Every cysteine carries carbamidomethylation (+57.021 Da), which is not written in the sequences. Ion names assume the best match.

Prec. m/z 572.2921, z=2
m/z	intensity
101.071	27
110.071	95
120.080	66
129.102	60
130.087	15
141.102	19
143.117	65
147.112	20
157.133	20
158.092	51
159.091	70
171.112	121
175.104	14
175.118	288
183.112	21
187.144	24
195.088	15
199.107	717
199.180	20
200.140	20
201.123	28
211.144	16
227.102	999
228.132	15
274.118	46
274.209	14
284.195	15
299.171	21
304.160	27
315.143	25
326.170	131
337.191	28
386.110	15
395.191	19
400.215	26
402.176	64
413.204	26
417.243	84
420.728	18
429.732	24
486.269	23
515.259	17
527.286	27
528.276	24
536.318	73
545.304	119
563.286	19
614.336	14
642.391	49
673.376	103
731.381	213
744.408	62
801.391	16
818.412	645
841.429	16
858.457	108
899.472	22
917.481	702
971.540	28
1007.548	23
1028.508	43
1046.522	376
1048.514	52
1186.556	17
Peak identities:
175.118	y1 +R
304.160	y2 +E
417.243	y3 +L
545.304	y4 +Q
731.381	y5 +W
818.412	y6 +S
917.481	y7 +V
1046.522	y8 +E
227.102	b2 +PE
326.170	b3 +V
413.204	b4 +S
158.092	y1-NH3
400.215	y3-NH3
528.276	y4-NH3
801.391	y6-NH3
899.472	y7-H2O
1028.508	y8-H2O
395.191	b4-H2O
199.107	a2
563.286	precursor-H2O^2
274.118	int SW
315.143	int WQ
402.176	int SWQ
515.259	int SWQL
101.071	immonium Q
159.091	immonium W
Rank 1: PEVSWQLER
Estimated confidence: secure, 99%
Other possibilities: nothing close
Modified residues: none
Formula: C51H78N14O16
Error: -2.1 ppm
Share of listed intensity explained: 78%
Bond coverage: 8 of 8
Taxon: Homo sapiens
Order not shown by the fragments: none
Another precursor seems to contribute: VALNAHTFLR, charge 2, m/z 571.33; its peaks: b2 171.112, b3 284.195, y4 536.318, y5 673.376, y6 744.408, y7 858.457, y8 971.540

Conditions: The biological source of the sample is Homo sapiens. Experimental condition: run type: fraction series; strain: HCCLM3; material: cells; health: hepatocellular carcinoma; method: Q Exactive, data-dependent LC-MS/MS. Fragmentation by HCD.